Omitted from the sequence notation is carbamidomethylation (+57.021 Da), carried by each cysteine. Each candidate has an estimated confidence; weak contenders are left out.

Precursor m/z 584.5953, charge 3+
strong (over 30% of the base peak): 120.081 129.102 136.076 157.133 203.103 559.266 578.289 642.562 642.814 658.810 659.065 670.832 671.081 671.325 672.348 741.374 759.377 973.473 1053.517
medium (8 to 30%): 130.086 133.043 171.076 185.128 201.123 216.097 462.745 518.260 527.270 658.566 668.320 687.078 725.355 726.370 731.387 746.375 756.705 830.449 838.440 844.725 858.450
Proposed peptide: CREILSVDCSTNNPS
Conf.: fairly high
Other contenders: none close
Molecular formula: C68H114N22O28S2; Monoisotopic mass: 1750.7614 Da; Mass error: +1.5 ppm; Intensity explained: 31%; Cleavages seen: 6 of 14; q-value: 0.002; Organism: Homo sapiens
Assignments:
a1	133.043
y2	203.103
b4	559.266
b5	672.348
a6	731.387
b6-18	741.374
b6	759.377
a7	830.449
b7	858.450
b8	973.473

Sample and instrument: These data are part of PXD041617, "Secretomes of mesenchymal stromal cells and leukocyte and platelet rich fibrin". The sample comes from Homo sapiens. Sample conditions: material: L-PRF conditioned medium; extract: conditioned medium, 3 kDa ultrafiltration. The digest was prepared with trypsin. MS/MS on LTQ Orbitrap Elite, fragmentation by HCD.